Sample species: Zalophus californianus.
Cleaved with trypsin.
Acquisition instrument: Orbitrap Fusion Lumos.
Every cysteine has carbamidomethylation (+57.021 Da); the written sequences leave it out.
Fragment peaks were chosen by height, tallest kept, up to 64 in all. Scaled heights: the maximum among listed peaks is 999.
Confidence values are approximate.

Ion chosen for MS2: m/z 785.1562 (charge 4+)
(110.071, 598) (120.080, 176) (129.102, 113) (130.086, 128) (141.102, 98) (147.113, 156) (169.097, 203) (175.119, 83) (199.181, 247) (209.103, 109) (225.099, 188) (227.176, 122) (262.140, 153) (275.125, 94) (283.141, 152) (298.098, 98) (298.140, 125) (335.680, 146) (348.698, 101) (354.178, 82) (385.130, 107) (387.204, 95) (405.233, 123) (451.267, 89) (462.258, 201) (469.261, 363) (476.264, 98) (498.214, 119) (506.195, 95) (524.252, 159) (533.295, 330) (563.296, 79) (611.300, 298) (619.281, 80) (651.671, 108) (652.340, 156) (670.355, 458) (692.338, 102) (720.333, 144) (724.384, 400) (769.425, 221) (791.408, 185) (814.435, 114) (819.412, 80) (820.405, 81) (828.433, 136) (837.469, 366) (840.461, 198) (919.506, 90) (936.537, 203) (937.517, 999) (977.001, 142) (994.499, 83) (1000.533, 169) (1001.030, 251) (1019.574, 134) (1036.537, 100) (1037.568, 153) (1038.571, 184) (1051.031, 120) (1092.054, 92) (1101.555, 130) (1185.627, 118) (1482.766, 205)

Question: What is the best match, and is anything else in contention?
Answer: {"LLSHCLLVTLACHHPAEFTPAVHASLDK": "confident, 99%"}

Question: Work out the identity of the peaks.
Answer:
ion	m/z
y1+ +K	147.11
y2+ +D	262.14
y4+ +SL	462.26
y5+ +A	533.30
y6+ +H	670.36
y6++	335.68
y7+ +V	769.43
y8+ +A	840.46
y9+ +P	937.52
y9++	469.26
y10+ +T	1038.57
y11+ +F	1185.63
y14+ +PAE	1482.77
y19++	1051.03
y20++ +T	1101.56
b2+ +LL	227.18
b4+ +SH	451.27
b5+ +C	611.30
b6+ +L	724.38
b7+ +L	837.47
b8+ +V	936.54
b14++	828.43
b17++ +PAE	977.00
b17+++	651.67
y1-H2O+	129.10
y1-NH3+	130.09
y6-H2O+	652.34
y9-H2O+	919.51
b9-H2O+	1019.57
b19-H2O++	1092.05
a2+	199.18
internal-PA-CO	141.10
internal-PA	169.10
internal-HA	209.10
internal-SH	225.10
internal-HH	275.13
internal-HC	298.10
internal-PAE	298.14
internal-SHC	385.13
internal-PAVHA	476.26
internal-LSHC	498.21
internal-ACHH	506.20
internal-PAVHAS	563.30
immonium H	110.07
immonium F	120.08

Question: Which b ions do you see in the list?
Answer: b2, b4, b5, b6, b7, b8, b14 and b17.

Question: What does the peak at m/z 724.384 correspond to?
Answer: The ion b6+ accounts for m/z 724.384: the first 6 residues (LLSHCL), charge 1+.

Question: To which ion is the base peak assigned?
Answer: The ion observed at m/z 937.517 is y9+. It represents the last 9 residues (PAVHASLDK), charge 1+.

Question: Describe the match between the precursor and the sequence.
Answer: Calculation gives m/z 785.1560, hence an error of +0.2 ppm.